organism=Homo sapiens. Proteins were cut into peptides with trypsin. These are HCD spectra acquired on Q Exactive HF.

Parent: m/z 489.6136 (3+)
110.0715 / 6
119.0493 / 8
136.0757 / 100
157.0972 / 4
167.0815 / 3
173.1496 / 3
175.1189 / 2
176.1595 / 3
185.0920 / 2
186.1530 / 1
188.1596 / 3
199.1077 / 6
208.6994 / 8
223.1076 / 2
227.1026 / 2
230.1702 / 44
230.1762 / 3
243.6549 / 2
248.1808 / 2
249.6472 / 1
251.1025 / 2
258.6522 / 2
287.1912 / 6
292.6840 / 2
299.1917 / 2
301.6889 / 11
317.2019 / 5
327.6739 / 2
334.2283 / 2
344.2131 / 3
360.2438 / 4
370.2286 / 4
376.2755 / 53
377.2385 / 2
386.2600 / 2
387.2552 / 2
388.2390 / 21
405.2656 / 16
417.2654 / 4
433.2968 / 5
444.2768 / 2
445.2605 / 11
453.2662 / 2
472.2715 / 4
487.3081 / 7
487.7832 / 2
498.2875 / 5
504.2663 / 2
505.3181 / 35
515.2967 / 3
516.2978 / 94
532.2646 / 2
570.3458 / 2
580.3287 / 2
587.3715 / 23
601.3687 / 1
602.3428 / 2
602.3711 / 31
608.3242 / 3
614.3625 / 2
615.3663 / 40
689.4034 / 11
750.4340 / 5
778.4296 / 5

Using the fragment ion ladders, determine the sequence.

Neutral mass 1465.819 Da (precursor m/z 489.6136, 3+).

The y ladder begins at 19.018 (water plus a proton) and is read from the C-terminus:
y1 376.2755: +357.2577 = K(+229.16)
y2 505.3181: +129.0426 = E
y3 602.3711: +97.0530 = P
y4 689.4034: +87.0323 = S
MH+ minus the last y ion: 777.42 = a gap of unknown composition

b fragments, read from the N-terminus, starting with one proton (1.007):
b1 287.1912: +286.1839 = G with the terminal +229.16
b2 388.2390: +101.0478 = T
b3 516.2978: +128.0588 = Q
b4 615.3663: +99.0685 = V
b5 778.4296: +163.0633 = Y

Match = [TMT6plex]-GTQVYSPEK[TMT6plex], mass (calc.) = 1465.818 Da.

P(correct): 99%
Assigned peaks: {"136.0757": "imm Y", "516.2978": "b3", "376.2755": "y1", "230.1702": "tag ion", "615.3663": "b4", "505.3181": "y2", "602.3711": "y3", "587.3715": "a4", "388.2390": "b2", "301.6889": "y3^2+", "689.4034": "y4", "487.3081": "y2-H2O", "199.1077": "int PE-CO", "287.1912": "b1", "498.2875": "b3-H2O", "750.4340": "a5", "778.4296": "b5", "370.2286": "b2-H2O", "360.2438": "a2", "157.0972": "int SP-CO", "167.0815": "int SP-H2O", "227.1026": "int PE", "223.1076": "int YS-CO", "185.0920": "int SP", "251.1025": "int YS", "292.6840": "y3-H2O^2+"}